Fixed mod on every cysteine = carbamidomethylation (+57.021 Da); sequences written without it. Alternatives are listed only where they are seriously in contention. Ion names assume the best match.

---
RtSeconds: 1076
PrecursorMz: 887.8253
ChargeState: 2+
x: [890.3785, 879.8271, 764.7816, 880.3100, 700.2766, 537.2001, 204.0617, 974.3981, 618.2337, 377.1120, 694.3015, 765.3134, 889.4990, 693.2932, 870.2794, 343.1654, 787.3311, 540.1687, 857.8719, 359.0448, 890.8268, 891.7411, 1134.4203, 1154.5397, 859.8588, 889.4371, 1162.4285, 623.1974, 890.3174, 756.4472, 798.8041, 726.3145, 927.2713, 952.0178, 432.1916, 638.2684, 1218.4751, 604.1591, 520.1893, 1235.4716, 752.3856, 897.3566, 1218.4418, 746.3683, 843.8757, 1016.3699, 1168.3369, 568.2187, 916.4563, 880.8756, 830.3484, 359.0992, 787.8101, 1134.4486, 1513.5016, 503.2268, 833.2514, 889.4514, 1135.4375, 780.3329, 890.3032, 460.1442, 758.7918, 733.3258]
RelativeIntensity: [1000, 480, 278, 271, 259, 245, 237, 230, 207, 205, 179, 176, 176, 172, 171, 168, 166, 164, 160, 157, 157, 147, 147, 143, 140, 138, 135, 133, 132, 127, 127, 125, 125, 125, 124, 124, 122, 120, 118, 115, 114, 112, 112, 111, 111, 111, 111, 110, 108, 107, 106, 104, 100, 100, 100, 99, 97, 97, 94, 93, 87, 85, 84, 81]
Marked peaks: b3-H2O+ (359.0992) | b3+ (377.1120) | y4+ (537.2001) | b4+ (540.1687) | y11++ (618.2337) | b5-H2O+ (623.1974) | y6+ (693.2932) | y14-H2O++ (798.8041) | y7+ (830.3484) | b7-H2O+ (870.2794) | b8-H2O+ (927.2713) | y9+ (974.3981) | y10+ (1134.4486) | y11-NH3+ (1218.4418) | y11+ (1235.4716) | b13+ (1513.5016)
Peptide matches:
1. CSEYTCSGHGVCDSR (prob. 99%)
Mods: only the fixed ones; Explained intensity: 24%; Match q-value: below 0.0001; Termini: one end was not made by the enzyme

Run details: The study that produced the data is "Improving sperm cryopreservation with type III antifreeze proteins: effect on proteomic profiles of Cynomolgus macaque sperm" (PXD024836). Washed sperm were sonicated in lysis buffer, and protein was quantified by BCA and digested with trypsin. Peptides were separated on a 25 cm C18 column with a nanoElute UHPLC and analysed label-free on a timsTOF Pro in PASEF mode. Recorded for this sample: organism: Macaca fascicularis; material: sperm. The digest was prepared with trypsin. Data acquired on timsTOF Pro.